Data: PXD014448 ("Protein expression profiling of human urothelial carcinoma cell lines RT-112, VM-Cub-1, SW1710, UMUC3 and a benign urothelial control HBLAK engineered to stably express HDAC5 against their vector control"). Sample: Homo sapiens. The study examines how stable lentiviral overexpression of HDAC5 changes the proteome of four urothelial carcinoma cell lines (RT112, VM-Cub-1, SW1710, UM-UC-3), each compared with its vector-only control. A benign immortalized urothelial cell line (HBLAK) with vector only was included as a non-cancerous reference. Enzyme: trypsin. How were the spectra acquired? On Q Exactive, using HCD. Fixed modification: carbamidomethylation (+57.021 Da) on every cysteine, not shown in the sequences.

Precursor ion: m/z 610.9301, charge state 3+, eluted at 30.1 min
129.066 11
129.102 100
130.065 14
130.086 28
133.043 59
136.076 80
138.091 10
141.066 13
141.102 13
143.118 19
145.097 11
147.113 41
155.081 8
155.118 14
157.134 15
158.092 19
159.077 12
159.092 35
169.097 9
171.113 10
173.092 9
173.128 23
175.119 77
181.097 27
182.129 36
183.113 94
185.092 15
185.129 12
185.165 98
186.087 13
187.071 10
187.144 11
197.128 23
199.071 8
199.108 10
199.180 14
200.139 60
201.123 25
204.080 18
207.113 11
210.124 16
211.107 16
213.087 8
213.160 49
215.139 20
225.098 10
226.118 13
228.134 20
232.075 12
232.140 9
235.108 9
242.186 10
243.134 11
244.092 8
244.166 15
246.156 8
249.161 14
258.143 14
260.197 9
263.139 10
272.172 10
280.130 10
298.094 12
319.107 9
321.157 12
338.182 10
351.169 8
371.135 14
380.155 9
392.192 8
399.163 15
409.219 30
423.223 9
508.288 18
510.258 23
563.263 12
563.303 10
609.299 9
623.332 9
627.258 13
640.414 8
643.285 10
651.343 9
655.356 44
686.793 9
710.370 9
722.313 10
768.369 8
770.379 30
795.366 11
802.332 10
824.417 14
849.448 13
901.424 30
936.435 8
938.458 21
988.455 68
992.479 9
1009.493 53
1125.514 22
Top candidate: QVCASCHSMDFVAYR, probability 0.99
Mods: only the fixed ones
Chemical formula: C76H115N23O24S3
Theoretical neutral mass: 1829.7647 Da
Precursor mass error: +2.0 ppm
Intensity explained: 34%
Backbone bonds with an ion: 13 of 14
Taxon: Homo sapiens
Observed mass: 1829.768 Da
Stretches of unproven order: Q1-V2
What each peak is: 136.076 (imm. Y); 175.119 (y(1)); 988.455 (y(8)); 200.139 (a(2)); 133.043 (imm. C(cam)); 655.356 (y(5)); 409.219 (y(3)); 770.379 (y(6)); 901.424 (y(7)); 1125.514 (y(9)); 228.134 (b(2)); 158.092 (y(1)-NH3); 508.288 (y(4)); 210.124 (b(2)-H2O); 211.107 (b(2)-NH3); 371.135 (b(3)-NH3); 563.263 (y(9)(2+)); 321.157 (y(2)-NH3); 722.313 (y(12)(2+)); 643.285 (y(10)(2+)); 338.182 (y(2)); 802.332 (y(13)(2+)); 319.107 (CAS internal); 686.793 (y(11)(2+)); 392.192 (y(3)-NH3)
Probable second peptide in the scan: VLANNSLSFEK [z=2] - 147.113 (y(1)); 213.160 (b(2)); 423.223 (y(3)); 510.258 (y(4)); 710.370 (y(6)); 824.417 (y(7)); 938.458 (y(8)); 1009.493 (y(9))